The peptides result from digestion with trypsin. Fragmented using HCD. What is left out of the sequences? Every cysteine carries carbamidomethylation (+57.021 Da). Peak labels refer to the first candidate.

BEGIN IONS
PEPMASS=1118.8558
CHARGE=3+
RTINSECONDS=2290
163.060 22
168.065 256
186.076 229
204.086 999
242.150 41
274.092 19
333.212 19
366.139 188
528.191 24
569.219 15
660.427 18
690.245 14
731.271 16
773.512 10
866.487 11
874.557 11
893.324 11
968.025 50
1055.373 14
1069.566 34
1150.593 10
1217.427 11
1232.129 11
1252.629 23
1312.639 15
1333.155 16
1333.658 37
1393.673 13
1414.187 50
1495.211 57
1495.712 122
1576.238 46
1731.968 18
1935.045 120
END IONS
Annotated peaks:
  333.212 y3 +SVK
  660.427 y6 +TLL
  773.512 y7 +L
  874.557 y8 +T
  242.150 b2 +LQ
  168.065 ox HexNAc-2H2O
  186.076 ox HexNAc-H2O
  204.086 ox HexNAc
  366.139 ox HexHexNAc
  528.191 ox Hex2HexNAc
  866.487 Y0^2+
  968.025 Y1^2+
  1069.566 Y2^2+
  1150.593 Y3^2+
  1312.639 Y5^2+
  1731.968 Y0
  1935.045 Y1
Likeliest peptide: LQLSNGN(+1622.58)MTLTLLSVK
Probability correct: 90%
Also possible: none
Modifications: an N-glycan of composition HexNAc4Hex5 on N7; Elemental formula: C137H236N24O69S; Calculated mass: 3353.5417 Da; Precursor error: +1.2 ppm; Share of listed intensity explained: 80%; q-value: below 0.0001